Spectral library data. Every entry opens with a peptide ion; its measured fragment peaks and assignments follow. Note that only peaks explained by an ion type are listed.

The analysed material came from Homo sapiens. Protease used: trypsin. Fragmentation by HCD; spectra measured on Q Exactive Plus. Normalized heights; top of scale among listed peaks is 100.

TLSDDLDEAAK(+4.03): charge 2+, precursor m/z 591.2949
187.144 100 [a2+]
967.453 43 [y9+]
215.139 21 [b2+]
201.124 8 [internal LS]
173.129 7 [internal LS-CO]
293.212 6 [y3+]
765.393 6 [y7+]
650.369 6 [y6+]
880.417 6 [y8+]
422.255 5 [y4+]
537.284 5 [y5+]
318.093 4 [internal SDD]
151.139 4 [y1+]
133.128 3 [y1-H2O+]
222.176 3 [y2+]
316.114 2 [internal DEA]
582.288 2 [precursor-H2O++]
245.078 2 [internal DE]
143.082 2 [internal AA]
431.180 2 [internal LSDD]
134.112 1 [y1-NH3+]
Match confidence: 99%

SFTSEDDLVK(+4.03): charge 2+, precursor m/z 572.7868
207.113 100 [a2+]
910.467 36 [y8+]
120.081 21 [immonium F]
809.420 20 [y7+]
235.108 20 [b2+]
151.138 10 [y1+]
722.389 7 [y6+]
250.206 5 [y2+]
593.348 5 [y5+]
134.111 5 [y1-NH3+]
133.128 5 [y1-H2O+]
478.318 4 [y4+]
363.292 4 [y3+]
171.076 3 [internal TS-H2O]
563.780 3 [precursor-H2O++]
336.158 3 [b3+]
520.270 3 [y9-H2O++]
189.087 2 [internal TS]
161.092 2 [internal TS-CO]
344.147 2 [internal DDL]
564.269 2 [precursor-NH3++]
318.144 2 [b3-H2O+]
Match confidence: 99%

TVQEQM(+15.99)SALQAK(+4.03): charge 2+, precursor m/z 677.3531
173.129 100 [a2+]
201.124 27 [b2+]
568.290 27 [y10-H2O++]
1153.583 20 [y10+]
1025.523 20 [y9+]
222.175 19 [y2+]
621.384 18 [y6+]
463.319 15 [y4+]
768.427 14 [y7+]
350.236 14 [y3+]
896.484 12 [y8+]
151.138 12 [y1+]
1089.586 11 [y10-CH4SO+]
258.109 11 [internal QE]
329.183 11 [b3+]
961.527 11 [y9-CH4SO+]
1136.562 11 [y10-NH3+]
879.458 11 [y8-NH3+]
230.114 9 [internal QE-CO]
534.352 9 [y5+]
832.480 8 [y8-CH4SO+]
332.221 7 [y3-H2O+]
704.429 7 [y7-CH4SO+]
333.207 6 [y3-NH3+]
240.098 6 [internal QE-H2O]
242.150 5 [internal LQ]
439.740 5 [y8-H2O++]
577.291 4 [y10++]
448.745 4 [y8++]
603.377 4 [y6-H2O+]
228.135 4 [internal VQ]
Match confidence: 99%

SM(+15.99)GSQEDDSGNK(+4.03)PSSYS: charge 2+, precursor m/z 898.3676
235.075 100 [b2+]
540.231 71 [y5+]
1561.659 60 [y15+]
1289.540 52 [y12+]
1160.507 51 [y11+]
171.077 41 [b2-CH4SO+]
930.454 39 [y9+]
292.097 38 [b3+]
1045.476 33 [y10+]
672.350 28 [y6+]
843.413 27 [y8+]
379.129 26 [b4+]
269.114 21 [y2+]
228.097 20 [b3-CH4SO+]
507.188 20 [b5+]
435.187 20 [internal PSSY]
272.124 19 [internal PSS]
636.236 19 [b6+]
361.118 18 [b4-H2O+]
1400.578 16 [y13-NH3+]
251.103 15 [y2-H2O+]
618.214 13 [b6-H2O+]
1417.604 13 [y13+]
274.086 11 [b3-H2O+]
185.092 11 [internal PS]
205.066 11 [internal M(+15.99)G]
254.112 10 [internal PSS-H2O]
1505.659 10 [y14+ 13C]
1504.648 10 [y14+]
258.108 9 [internal QE]
1271.541 9 [y12-H2O+]
402.160 9 [internal GSQE]
351.134 8 [a4+]
315.129 8 [b4-CH4SO+]
Match confidence: 99%

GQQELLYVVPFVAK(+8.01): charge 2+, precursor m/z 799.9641
569.355 100 [y5+]
930.556 44 [y8+]
186.088 28 [b2+]
668.426 27 [y6+]
1043.637 26 [y9+]
767.494 24 [y7+]
258.109 24 [internal QE]
344.197 23 [internal VPF]
245.129 20 [internal PF]
314.146 16 [b3+]
1156.716 15 [y10+]
169.061 12 [b2-NH3+]
325.234 12 [y3+]
415.236 12 [internal PFVA]
371.193 11 [internal QEL]
240.099 11 [internal QE-H2O]
226.164 11 [y2+]
443.190 11 [b4+]
297.120 11 [b3-NH3+]
155.127 11 [y1+]
556.274 9 [b5+]
426.162 9 [b4-NH3+]
230.114 9 [internal QE-CO]
217.135 8 [internal PF-CO]
1285.761 7 [y11+]
443.263 7 [internal VVPF]
171.113 5 [internal VA]
Match confidence: 90%